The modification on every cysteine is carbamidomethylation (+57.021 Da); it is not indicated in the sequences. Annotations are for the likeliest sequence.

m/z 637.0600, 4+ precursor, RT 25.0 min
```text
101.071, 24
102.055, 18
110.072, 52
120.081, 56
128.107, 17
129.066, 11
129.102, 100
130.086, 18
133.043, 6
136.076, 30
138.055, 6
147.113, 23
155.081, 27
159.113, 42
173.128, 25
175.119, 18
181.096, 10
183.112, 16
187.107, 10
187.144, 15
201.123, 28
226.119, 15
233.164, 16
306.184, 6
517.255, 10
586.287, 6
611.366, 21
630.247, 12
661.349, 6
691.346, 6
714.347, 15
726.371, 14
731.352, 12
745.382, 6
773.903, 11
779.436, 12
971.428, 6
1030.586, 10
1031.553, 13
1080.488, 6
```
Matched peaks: 147.113 is y1, 586.287 is y5, 714.347 is y6, 201.123 is b2, 129.102 is y1-H2O, 130.086 is y1-NH3, 183.112 is b2-H2O, 173.128 is a2, 101.071 is immonium Q, 102.055 is immonium E, 110.072 is immonium H, 133.043 is immonium C(cam)
Proposed sequence: VTSVSDQNDRVVECQLQTHNSK picked at isotope +1
Probability: 0.60

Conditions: The specimen is from Homo sapiens. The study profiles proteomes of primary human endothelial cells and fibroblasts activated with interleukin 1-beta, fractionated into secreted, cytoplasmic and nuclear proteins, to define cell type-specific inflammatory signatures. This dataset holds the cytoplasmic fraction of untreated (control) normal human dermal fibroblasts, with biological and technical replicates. The sample: material: primary fibroblasts; treatment: untreated control; extract: cytoplasmic fraction; method: LC-MS/MS data-dependent, Q Exactive, label-free. The digestion used trypsin. The technique used to fragment the peptides was HCD.